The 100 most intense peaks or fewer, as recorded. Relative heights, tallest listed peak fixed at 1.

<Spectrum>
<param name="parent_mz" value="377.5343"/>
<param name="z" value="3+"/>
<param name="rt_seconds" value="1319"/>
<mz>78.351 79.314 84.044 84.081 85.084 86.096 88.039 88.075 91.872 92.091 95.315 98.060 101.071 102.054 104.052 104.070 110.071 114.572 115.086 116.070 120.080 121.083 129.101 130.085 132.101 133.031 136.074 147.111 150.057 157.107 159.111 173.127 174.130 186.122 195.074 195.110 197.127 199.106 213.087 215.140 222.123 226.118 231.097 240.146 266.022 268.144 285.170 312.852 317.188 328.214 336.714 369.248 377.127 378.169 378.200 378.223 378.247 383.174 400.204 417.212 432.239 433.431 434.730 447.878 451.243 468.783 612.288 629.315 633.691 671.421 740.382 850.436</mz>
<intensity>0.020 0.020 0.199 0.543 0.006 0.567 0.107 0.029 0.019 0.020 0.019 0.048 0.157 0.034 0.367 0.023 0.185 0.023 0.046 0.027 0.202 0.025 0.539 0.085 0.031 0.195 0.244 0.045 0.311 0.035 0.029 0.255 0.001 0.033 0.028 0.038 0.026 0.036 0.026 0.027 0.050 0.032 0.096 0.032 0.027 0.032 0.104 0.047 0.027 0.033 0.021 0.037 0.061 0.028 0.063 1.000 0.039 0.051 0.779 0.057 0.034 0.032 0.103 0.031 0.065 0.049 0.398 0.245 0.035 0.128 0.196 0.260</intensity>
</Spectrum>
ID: RQDPDKQLM (almost certain)
Modified residues: none | Elemental formula: C46H79N15O16S | Monoisotopic mass: 1129.5550 Da | Mass error: +23.0 ppm | Explained intensity: 47% | Cleavages seen: 6 of 8 | Source protein: E3 ubiquitin-protein ligase UHRF1 (UHRF1, Q96T88) | Taxon: Homo sapiens
Ions assigned:
150.057 y1
285.170 b2
400.204 b3
612.288 b5
740.382 b6
434.730 b7++
268.144 b2-NH3
383.174 b3-NH3
850.436 b7-H2O
84.044 Imm-Q-NH3
84.081 Imm-K-NH3
86.096 Imm-L/I
88.039 Imm-D
101.071 Imm-Q
104.052 Imm-M
85.084 Imm-K-NH3 13C

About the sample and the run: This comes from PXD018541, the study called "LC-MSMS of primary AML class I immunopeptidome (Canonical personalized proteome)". The sample was obtained from Homo sapiens. Recorded for this sample: material: leukemic blasts; clinical group: acute myeloid leukemia; extract: MHC class I peptides. Keep in mind that nobody digested this sample with a protease before measuring it. What were the spectra measured on? Q Exactive HF.